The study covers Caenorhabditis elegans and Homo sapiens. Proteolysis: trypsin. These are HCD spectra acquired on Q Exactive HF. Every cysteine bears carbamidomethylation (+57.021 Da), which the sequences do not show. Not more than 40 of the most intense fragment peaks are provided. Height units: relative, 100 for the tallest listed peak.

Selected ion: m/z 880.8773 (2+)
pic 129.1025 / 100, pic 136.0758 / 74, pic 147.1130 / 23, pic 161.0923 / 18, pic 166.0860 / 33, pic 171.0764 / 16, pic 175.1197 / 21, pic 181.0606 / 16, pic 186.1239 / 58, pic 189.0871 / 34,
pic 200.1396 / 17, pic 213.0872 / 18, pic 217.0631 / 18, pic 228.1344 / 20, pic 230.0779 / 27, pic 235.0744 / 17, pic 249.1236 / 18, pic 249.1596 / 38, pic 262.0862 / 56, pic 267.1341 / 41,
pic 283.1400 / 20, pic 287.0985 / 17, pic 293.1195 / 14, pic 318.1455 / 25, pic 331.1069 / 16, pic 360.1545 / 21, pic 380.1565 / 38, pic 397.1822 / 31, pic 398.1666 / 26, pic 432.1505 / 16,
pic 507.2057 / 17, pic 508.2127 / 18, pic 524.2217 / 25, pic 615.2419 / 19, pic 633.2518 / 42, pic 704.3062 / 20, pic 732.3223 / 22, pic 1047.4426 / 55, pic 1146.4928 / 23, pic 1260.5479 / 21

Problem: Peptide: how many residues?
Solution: 16 residues in total.

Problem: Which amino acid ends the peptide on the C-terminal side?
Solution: Residue: phenylalanine (F).

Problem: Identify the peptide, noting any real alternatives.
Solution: DNGKPDFSADVNM(+15.99)STF (confidence 0.99)

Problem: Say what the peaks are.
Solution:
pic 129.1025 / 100 [?], pic 136.0758 / 74 [?], pic 147.1130 / 23 [?], pic 161.0923 / 18 [?], pic 166.0860 / 33 [y1], pic 171.0764 / 16 [?], pic 175.1197 / 21 [?], pic 181.0606 / 16 [?], pic 186.1239 / 58 [?], pic 189.0871 / 34 [?],
pic 200.1396 / 17 [?], pic 213.0872 / 18 [?], pic 217.0631 / 18 [?], pic 228.1344 / 20 [?], pic 230.0779 / 27 [b2], pic 235.0744 / 17 [?], pic 249.1236 / 18 [y2-H2O], pic 249.1596 / 38 [?], pic 262.0862 / 56 [?], pic 267.1341 / 41 [y2],
pic 283.1400 / 20 [?], pic 287.0985 / 17 [b3], pic 293.1195 / 14 [?], pic 318.1455 / 25 [?], pic 331.1069 / 16 [?], pic 360.1545 / 21 [PDF internal], pic 380.1565 / 38 [?], pic 397.1822 / 31 [b4-H2O], pic 398.1666 / 26 [b4-NH3], pic 432.1505 / 16 [?],
pic 507.2057 / 17 [?], pic 508.2127 / 18 [?], pic 524.2217 / 25 [b10²⁺], pic 615.2419 / 19 [y5], pic 633.2518 / 42 [PDFSAD internal], pic 704.3062 / 20 [b13²⁺], pic 732.3223 / 22 [?], pic 1047.4426 / 55 [b10], pic 1146.4928 / 23 [b11], pic 1260.5479 / 21 [b12]

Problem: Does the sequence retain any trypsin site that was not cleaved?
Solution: No.

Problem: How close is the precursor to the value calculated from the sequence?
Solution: Compared with the calculated m/z (880.8752), the error amounts to +2.3 ppm.